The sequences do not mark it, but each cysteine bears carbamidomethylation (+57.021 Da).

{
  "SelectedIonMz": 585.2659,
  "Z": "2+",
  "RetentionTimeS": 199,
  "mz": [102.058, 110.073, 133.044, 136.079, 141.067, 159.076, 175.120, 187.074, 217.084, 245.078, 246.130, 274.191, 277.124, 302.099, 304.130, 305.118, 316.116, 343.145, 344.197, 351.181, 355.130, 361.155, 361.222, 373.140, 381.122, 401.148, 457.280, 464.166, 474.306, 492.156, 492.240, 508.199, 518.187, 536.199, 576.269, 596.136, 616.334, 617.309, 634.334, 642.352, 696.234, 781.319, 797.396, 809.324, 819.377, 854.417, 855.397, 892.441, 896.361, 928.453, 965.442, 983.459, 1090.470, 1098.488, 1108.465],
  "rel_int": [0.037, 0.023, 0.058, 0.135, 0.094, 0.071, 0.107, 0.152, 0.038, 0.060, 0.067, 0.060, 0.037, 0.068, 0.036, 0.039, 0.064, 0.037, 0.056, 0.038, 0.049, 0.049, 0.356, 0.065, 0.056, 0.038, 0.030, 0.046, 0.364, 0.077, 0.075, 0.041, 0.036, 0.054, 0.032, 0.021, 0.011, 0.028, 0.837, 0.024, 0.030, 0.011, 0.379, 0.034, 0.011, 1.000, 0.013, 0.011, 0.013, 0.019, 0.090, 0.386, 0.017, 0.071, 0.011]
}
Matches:
- ADEGYCLSVR, probability 99%
Precursor mass error: -0.9 ppm | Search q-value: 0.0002 | Neutral mass: 1168.517 Da | Residues the ladder does not order: none
Annotated peaks: y7 854.417 | y5 634.334 | y8 983.459 | y6 797.396 | y4 474.306 | y3 361.222 | b2 187.074 | immonium Y 136.079 | y1 175.120 | y8-H2O 965.442 | y8²⁺ 492.240 | y9 1098.488 | a2 159.076 | int DEG 302.099 | b4 373.140 | b3 316.116 | int DE 245.078 | y2 274.191 | immonium C(cam) 133.044 | y3-NH3 344.197 | int GYC 381.122 | b5 536.199 | b4-H2O 355.130 | int CLS 361.155 | int DE-CO 217.084 | int CLS-H2O 343.145 | b5-H2O 518.187 | b7 809.324 | precursor-H2O²⁺ 576.269 | y4-NH3 457.280 | b6 696.234 | y5-NH3 617.309 | b8 896.361 | y5-H2O 616.334 | a7 781.319

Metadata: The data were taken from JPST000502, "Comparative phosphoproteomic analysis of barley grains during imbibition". The study asks how after-ripening, which reduces grain dormancy, changes phosphosignaling in barley embryos during water imbibition. Freshly harvested and after-ripened half-grains were imbibed for 0, 1, 3 and 10 h, and the phosphoproteomes of the dissected embryos were compared. The protease used was trypsin. Tandem mass spectra were obtained on TripleTOF 5600.